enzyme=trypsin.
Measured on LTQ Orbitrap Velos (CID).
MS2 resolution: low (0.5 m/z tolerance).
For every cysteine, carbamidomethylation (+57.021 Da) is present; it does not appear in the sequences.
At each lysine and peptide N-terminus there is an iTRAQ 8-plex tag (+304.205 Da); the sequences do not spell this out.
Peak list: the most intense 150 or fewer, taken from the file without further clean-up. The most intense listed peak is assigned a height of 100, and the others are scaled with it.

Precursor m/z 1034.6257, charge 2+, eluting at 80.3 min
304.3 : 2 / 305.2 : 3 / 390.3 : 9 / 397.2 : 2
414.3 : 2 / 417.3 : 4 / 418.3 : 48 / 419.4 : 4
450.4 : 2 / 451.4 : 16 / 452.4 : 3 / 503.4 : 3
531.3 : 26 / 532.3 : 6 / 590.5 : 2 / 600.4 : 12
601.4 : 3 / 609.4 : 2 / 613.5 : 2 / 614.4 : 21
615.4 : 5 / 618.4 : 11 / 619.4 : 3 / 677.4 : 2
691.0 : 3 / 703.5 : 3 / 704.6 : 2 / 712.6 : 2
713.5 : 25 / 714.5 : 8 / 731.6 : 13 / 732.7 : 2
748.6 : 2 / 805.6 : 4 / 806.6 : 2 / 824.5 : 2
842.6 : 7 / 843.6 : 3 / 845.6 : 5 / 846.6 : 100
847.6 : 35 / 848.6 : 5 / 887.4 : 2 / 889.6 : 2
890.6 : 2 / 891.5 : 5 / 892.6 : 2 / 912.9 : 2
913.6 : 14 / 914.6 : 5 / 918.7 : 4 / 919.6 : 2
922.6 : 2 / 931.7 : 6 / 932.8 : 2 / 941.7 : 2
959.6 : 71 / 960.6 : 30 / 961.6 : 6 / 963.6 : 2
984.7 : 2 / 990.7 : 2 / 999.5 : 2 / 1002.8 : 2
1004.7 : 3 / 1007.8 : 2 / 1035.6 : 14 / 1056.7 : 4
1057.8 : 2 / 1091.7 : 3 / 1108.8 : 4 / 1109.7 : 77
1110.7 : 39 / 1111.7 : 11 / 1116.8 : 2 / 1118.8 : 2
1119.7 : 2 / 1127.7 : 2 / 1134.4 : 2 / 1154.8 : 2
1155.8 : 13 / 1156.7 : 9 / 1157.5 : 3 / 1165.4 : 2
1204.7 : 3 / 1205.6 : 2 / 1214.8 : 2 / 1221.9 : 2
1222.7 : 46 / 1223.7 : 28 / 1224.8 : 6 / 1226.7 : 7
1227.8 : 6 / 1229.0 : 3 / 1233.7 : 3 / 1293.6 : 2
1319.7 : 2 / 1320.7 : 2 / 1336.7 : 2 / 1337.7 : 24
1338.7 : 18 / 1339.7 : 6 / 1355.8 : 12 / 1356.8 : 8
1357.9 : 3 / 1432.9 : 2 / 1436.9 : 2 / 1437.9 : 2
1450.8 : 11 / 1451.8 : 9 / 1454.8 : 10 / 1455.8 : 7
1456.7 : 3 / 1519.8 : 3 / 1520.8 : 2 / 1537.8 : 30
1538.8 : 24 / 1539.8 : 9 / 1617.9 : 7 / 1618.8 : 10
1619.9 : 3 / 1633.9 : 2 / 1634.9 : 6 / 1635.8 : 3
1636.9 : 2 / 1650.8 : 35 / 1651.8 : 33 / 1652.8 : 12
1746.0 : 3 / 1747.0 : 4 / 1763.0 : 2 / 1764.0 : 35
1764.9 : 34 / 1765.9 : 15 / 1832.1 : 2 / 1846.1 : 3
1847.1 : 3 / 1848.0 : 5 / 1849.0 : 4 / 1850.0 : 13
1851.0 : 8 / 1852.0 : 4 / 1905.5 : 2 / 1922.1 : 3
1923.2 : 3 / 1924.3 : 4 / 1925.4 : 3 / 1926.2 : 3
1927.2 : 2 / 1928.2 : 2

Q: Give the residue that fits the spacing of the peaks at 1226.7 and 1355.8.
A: They sit 129.1 apart, and that matches glutamate (E) (residue mass 129.0).

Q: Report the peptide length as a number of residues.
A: Length: 13 residues.

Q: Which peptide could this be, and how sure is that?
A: IISLDLPVAEVYK
Estimated confidence: 99%

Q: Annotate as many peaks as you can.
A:
846.6 b5
1109.7 y7
959.6 b6
418.3 b1
1222.7 y8
1110.7 y7 M+1
847.6 b5 M+1
1650.8 y12
1651.8 y12 M+1
960.6 b6 M+1
1537.8 y11
1223.7 y8 M+1
531.3 b2
713.5 y3 or b4-H2O
1538.8 y11 M+1
1337.7 y9
614.4 y2
1338.7 y9 M+1
451.4 y1
913.6 y5
1155.8 b8
731.6 b4
600.4 b3-H2O
1355.8 b10
1450.8 y10
618.4 b3
1454.8 b11
1451.8 y10 M+1
390.3 a1
1156.7 b8 M+1
1356.8 b10 M+1
1226.7 b9
842.6 y4
1617.9 b12
1455.8 b11 M+1
931.7 a6
532.3 b2 M+1
1227.8 b9 M+1
615.4 y2 M+1
914.6 y5 M+1
419.4 b1 M+1
1056.7 b7
1091.7 y7-H2O
452.4 y1 M+1
843.6 y4 M+1
1519.8 y11-H2O
619.4 b3 M+1
1204.7 y8-H2O
503.4 a2
703.5 a4
590.5 a3
1319.7 y9-H2O
732.7 b4 M+1
824.5 y4-H2O
1432.9 y10-H2O
1205.6 y8-H2O M+1
1057.8 b7 M+1

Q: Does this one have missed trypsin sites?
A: No missed sites.

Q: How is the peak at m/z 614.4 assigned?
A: The signal at m/z 614.4 is annotated y2: the last 2 residues (YK), charge 1+.